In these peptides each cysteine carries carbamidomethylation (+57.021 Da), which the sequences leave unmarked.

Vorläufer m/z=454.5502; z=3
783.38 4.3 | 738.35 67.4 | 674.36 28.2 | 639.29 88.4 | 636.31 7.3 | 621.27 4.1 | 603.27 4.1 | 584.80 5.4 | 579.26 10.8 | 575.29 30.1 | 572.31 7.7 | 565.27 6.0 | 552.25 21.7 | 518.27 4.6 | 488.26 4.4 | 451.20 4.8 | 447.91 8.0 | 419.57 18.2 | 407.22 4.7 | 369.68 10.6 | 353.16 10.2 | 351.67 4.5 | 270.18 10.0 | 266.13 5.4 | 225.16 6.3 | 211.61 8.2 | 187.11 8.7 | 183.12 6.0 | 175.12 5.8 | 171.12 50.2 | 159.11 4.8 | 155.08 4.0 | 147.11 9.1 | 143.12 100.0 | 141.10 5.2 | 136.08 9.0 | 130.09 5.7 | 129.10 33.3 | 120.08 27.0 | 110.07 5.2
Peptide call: HQSPEFAM[Oxidation]EAAK
Estimated confidence: 0.90
Mods: oxidation on M8 | Molecular formula: C58H88N16O20S | Monoisotopic mass: 1360.6082 Da | Precursor error: +15.1 ppm | Explained intensity: 20% | Backbone bonds with an ion: 6 of 11 | Precursor neutral mass: 1360.629 Da
Matched peaks:
imm H	110.07
imm F	120.08
y1-H2O	129.10
y1-NH3	130.09
y1	147.11
b2	266.13
b3	353.16
y5	565.27
y6-CH4SO	572.31
b5	579.26
y6	636.31
y7	783.38

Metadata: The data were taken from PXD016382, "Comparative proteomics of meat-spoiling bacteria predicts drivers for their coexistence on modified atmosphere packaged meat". Sample conditions: material: bacterial cells; medium: meat simulation medium; time: exponential growth phase. Protein digestion was performed with trypsin. Precursors were fragmented using HCD; instrument: Q Exactive HF-X.